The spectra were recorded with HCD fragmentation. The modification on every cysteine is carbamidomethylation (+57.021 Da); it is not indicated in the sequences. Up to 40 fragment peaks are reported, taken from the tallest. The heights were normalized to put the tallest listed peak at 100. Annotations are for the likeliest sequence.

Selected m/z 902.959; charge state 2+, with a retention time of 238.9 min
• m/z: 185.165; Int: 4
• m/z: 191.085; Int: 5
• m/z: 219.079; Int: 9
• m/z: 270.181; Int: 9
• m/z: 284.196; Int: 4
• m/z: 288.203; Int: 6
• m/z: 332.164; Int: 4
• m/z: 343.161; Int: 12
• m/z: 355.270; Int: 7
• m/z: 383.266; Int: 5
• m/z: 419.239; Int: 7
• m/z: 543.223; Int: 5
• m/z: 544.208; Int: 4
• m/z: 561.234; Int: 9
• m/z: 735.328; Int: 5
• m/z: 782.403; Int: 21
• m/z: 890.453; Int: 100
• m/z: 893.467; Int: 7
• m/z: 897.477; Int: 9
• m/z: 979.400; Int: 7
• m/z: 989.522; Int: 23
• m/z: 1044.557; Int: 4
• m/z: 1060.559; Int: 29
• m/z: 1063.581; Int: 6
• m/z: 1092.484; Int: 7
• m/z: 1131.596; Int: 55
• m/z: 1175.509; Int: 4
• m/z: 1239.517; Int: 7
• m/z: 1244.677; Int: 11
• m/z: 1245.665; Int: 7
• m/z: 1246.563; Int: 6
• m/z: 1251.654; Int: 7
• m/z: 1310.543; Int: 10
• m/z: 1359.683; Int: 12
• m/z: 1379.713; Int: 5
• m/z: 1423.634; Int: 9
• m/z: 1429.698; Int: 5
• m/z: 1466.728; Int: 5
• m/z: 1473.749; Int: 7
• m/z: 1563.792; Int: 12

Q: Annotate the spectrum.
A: 191.085 is a2, 219.079 is b2, 332.164 is b3, 343.161 is internal LND, 419.239 is y3, 543.223 is b5-H2O, 544.208 is b5-NH3, 561.234 is b5, 890.453 is y8, 989.522 is y9, 1060.559 is y10, 1131.596 is y11, 1244.677 is y12, 1473.749 is y14

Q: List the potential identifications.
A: SMLNDIAAVPATAMPFR (very high)

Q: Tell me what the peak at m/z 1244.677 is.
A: Ion y12 is the peak at m/z 1244.677: the last 12 residues (IAAVPATAMPFR), charge 1+.